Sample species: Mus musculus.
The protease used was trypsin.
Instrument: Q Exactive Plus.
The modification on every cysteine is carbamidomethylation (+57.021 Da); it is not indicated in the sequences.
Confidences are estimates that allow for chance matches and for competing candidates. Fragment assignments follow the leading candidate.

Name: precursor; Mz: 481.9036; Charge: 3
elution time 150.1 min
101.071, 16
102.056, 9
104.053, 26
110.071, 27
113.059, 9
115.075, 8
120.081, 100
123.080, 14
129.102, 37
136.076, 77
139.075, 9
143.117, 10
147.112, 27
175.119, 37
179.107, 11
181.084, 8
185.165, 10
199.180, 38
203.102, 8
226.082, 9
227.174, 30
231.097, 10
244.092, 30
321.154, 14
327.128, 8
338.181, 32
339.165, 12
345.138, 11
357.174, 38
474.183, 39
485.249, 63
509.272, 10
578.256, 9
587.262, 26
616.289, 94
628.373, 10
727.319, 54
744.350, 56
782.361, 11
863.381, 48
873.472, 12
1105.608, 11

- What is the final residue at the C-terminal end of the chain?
  Arginine, symbol R.

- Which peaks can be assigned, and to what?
  - y1, 175.119
- y2, 338.181
- y3, 485.249
- y4, 616.289
- y5, 744.350
- b2, 231.097
- b3, 345.138
- b4, 474.183
- b5, 587.262
- y2-NH3, 321.154
- y5-NH3, 727.319
- b3-H2O, 327.128
- a2, 203.102
- int(LL-CO), 199.180
- int(EN-H2O), 226.082
- int(LL), 227.174
- int(EN), 244.092
- int(NEL-H2O), 339.165
- int(NEL), 357.174
- immonium Q, 101.071
- immonium E, 102.056
- immonium M, 104.053
- immonium F, 120.081
- immonium Y, 136.076

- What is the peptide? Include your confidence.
  TENELLQMFYR
Certainty: 0.99
Competing matches: -

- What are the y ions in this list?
  y1, y2, y3, y4 and y5.

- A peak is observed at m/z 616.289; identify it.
  The peak at m/z 616.289 is y4: the last 4 residues (MFYR), charge 1+.